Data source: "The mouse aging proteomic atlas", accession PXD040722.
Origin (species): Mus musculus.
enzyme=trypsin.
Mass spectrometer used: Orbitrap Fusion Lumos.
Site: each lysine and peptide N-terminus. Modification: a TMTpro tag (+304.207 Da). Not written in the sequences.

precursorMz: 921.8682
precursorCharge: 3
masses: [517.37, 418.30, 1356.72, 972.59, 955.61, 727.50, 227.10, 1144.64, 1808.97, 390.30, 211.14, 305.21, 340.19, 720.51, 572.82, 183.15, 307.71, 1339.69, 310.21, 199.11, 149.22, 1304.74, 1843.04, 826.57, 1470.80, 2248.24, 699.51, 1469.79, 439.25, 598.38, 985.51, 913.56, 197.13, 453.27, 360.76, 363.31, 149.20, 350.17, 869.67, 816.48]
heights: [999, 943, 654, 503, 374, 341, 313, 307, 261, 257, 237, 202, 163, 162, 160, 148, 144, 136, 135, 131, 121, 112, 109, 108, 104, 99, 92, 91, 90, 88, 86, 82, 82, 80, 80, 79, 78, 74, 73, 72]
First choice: IVPIVEPEILPDGDHDLKR - 99%
Modifications: only the fixed ones
Elemental formula: C113[13C]14H209N27[15N]4O36
Theoretical neutral mass: 2762.5828 Da
Precursor error: +0.0 ppm
Explained intensity: 85%
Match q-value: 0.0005
Precursor neutral mass: 2762.583 Da
Residues whose order the peaks leave open: P3-I4, P7-I9, P11-D12, G13-D14, H15-D16, L17-R19
Assignments:
183.15  int(PI-CO)
197.13  int(VP)
199.11  int(EP-CO)
211.14  int(PI)
227.10  int(EP)
305.21  whole tag
310.21  int(VPI)
340.19  int(PEI)
360.76  y3++
390.30  a1
418.30  b1
439.25  int(PIVE)
453.27  int(PEIL)
517.37  b2
572.82  y7++
699.51  a4
720.51  y3
727.50  b4
826.57  b5
955.61  b6
972.59  y5
1144.64  y7
1339.69  y9-NH3
1356.72  y9
1469.79  y10
1470.80  y10 isotope
1808.97  y13